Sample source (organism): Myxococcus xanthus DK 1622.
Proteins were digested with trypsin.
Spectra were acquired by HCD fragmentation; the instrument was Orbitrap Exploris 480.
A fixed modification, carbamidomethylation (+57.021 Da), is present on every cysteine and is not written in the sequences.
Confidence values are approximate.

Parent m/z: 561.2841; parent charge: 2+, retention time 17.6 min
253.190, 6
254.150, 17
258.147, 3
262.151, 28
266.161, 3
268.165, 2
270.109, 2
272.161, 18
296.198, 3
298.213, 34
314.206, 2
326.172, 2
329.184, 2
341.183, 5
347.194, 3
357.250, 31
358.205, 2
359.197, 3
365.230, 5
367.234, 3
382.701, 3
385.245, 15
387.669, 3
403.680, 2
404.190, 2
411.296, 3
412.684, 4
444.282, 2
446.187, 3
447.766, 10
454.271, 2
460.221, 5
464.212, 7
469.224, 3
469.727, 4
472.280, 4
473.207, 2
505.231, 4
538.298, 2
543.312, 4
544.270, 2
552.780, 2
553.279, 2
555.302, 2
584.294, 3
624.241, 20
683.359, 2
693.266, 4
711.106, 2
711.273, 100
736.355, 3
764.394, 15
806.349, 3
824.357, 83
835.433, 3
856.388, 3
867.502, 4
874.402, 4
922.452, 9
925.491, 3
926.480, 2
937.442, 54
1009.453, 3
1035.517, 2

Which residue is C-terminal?
R (arginine).

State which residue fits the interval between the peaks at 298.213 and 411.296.
Peak-to-peak difference 113.083; matches leucine or isoleucine (L/I), residue mass 113.084.

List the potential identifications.
AIILSCSDSR, probability 99%

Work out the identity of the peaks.
262.151  y(2)
296.198  int ILS-H2O
298.213  b(3)
314.206  int ILS
403.680  y(7)-H2O(2+)
411.296  b(4)
412.684  y(7)(2+)
460.221  y(8)-H2O(2+)
464.212  y(4)
469.224  y(8)(2+)
624.241  y(5)
693.266  y(6)-H2O
711.273  y(6)
806.349  y(7)-H2O
824.357  y(7)
937.442  y(8)

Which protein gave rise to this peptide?
Carbonic anhydrase (MXAN_0617, Q1DEN8), residues 52 to 61.

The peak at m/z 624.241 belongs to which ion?
The signal at m/z 624.241 is annotated y(5): the last 5 residues (CSDSR), charge 1+.

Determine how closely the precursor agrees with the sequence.
With a calculated m/z of 561.2846, the error comes to -0.9 ppm.

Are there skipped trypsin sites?
None.